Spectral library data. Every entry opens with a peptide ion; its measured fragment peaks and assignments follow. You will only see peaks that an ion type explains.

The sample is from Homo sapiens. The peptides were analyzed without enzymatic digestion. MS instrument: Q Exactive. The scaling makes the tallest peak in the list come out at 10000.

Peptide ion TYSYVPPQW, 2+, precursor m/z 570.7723
  84.045|5258 [Imm-Q-NH3]
  101.071|3652 [Imm-Q]
  136.075|10000 [Imm-Y]
  159.091|2472 [Imm-W]
  205.097|2616 [y(1)]
  237.122|7583 [a(2)]
  265.118|2430 [b(2)]
  315.146|851 [y(2)-H2O]
  316.127|1618 [y(2)-NH3]
  323.171|2229 [int PPQ]
  334.138|2424 [b(3)-H2O]
  352.150|1090 [b(3)]
  413.182|513 [y(3)-NH3]
  430.207|2371 [y(3)]
  497.202|668 [b(4)-H2O]
  527.260|7489 [y(4)]
Confidence in the match: 99%

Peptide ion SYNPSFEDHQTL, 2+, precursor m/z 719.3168
  101.071|732 [Imm-Q]
  102.055|472 [Imm-E]
  110.072|4360 [Imm-H]
  120.081|1846 [Imm-F]
  132.102|635 [y(1)]
  136.076|4900 [Imm-Y]
  215.139|390 [y(2)-H2O]
  223.108|10000 [a(2)]
  251.102|2329 [b(2)]
  365.146|287 [b(3)]
  381.149|325 [int DHQ]
  498.267|880 [y(4)]
  576.234|397 [int PSFED]
  613.294|403 [y(5)]
  713.290|948 [int PSFEDH]
  889.413|327 [y(7)]
  976.430|367 [y(8)]
  1055.483|317 [y(9)-H2O]
  1073.483|2194 [y(9)]
Confidence in the match: 99%

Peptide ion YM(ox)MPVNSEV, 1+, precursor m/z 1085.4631
  84.044|910 [Imm-E-H2O]
  102.055|1019 [Imm-E]
  104.053|1046 [Imm-M]
  136.075|3906 [Imm-Y]
  229.118|710 [y(2)-H2O]
  247.107|810 [b(2)-CH4SO]
  247.128|469 [y(2)]
  311.105|10000 [b(2)]
  311.170|7451 [int PVN]
  313.114|914 [int NSE-H2O]
  328.167|3262 [int MPV]
  331.123|1548 [int NSE]
  378.147|1030 [b(3)-CH4SO]
  398.201|2284 [int PVNS]
  430.189|1050 [y(4)-H2O]
  442.144|2971 [b(3)]
  442.209|1418 [int MPVN]
  448.201|561 [y(4)]
  475.201|582 [b(4)-CH4SO]
  527.242|1857 [int PVNSE]
  626.310|861 [y(6)-H2O]
  627.291|1383 [y(6)-NH3]
  644.319|2817 [y(6)]
  775.355|1056 [y(7)]
Confidence in the match: 99%

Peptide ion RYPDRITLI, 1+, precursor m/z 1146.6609
  86.097|657 [Imm-L/I]
  112.087|207 [Imm-R-NH3]
  136.075|318 [Imm-Y]
  320.171|203 [b(2)]
  484.325|147 [int RITL]
  515.223|763 [b(4)-NH3]
  532.250|4599 [b(4)]
  598.396|391 [y(5)-NH3]
  615.416|8114 [y(5)]
  688.352|285 [b(5)]
  713.420|227 [y(6)-NH3]
  809.488|163 [y(7)-H2O]
  827.497|819 [y(7)]
  884.470|244 [b(7)-H2O]
  972.547|184 [y(8)-H2O]
  990.557|953 [y(8)]
  998.544|454 [b(8)-NH3]
  1015.565|1174 [b(8)]
  1128.648|8092 [precursor-H2O]
  1129.638|10000 [precursor-NH3]
Confidence in the match: 99%